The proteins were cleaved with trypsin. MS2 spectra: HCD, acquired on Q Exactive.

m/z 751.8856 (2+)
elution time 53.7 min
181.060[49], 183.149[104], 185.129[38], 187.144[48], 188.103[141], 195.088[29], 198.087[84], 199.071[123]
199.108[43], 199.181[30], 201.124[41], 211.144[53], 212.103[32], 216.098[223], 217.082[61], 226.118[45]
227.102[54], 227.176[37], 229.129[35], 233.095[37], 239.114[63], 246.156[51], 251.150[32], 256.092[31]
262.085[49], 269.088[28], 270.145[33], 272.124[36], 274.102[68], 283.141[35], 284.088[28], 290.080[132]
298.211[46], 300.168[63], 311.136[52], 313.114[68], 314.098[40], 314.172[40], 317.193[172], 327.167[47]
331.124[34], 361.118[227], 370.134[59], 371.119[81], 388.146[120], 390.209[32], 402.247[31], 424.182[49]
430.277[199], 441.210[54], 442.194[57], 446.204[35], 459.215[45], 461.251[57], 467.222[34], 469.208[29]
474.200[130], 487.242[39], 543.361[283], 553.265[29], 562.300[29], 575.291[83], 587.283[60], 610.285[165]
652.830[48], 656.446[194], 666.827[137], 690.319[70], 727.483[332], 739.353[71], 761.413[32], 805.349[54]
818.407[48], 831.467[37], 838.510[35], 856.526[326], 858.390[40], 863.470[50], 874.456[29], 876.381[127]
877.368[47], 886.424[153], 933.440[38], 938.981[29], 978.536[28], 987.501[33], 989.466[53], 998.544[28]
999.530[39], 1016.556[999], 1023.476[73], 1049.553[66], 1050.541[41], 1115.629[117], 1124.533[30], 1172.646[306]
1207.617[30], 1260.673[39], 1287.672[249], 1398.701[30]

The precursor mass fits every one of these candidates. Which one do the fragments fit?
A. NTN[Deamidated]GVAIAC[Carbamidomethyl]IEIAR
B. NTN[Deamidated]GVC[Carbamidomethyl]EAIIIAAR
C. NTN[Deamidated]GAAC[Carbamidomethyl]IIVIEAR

NTN[Deamidated]GVC[Carbamidomethyl]EAIIIAAR, option B.

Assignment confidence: 99%
Matched peaks: 185.129 is AI internal | 188.103 is a2+ | 198.087 is b2-H2O+ | 199.071 is b2-NH3+ | 199.181 is II-CO internal | 216.098 is b2+ | 217.082 is TN[Deamidated] internal | 227.176 is II internal | 229.129 is y2-NH3+ | 246.156 is y2+ | 256.092 is TN[Deamidated]G-H2O internal | 262.085 is C[Carbamidomethyl]E-CO internal | 272.124 is N[Deamidated]GV internal | 274.102 is TN[Deamidated]G internal | 290.080 is C[Carbamidomethyl]E internal | 298.211 is AII internal | 300.168 is y3-NH3+ | 313.114 is b3-H2O+ | 314.098 is b3-NH3+ | 314.172 is EAI internal | 317.193 is y3+ | 331.124 is b3+ | 361.118 is C[Carbamidomethyl]EA internal | 370.134 is b4-H2O+ | 371.119 is b4-NH3+ | 388.146 is b4+ | 430.277 is y4+ | 469.208 is b5-H2O+ | 474.200 is C[Carbamidomethyl]EAI internal | 543.361 is y5+ | 656.446 is y6+ | 727.483 is y7+ | 838.510 is y8-H2O+ | 856.526 is y8+ | 998.544 is y9-H2O+ | 999.530 is y9-NH3+ | 1016.556 is y9+ | 1115.629 is y10+ | 1172.646 is y11+ | 1287.672 is y12+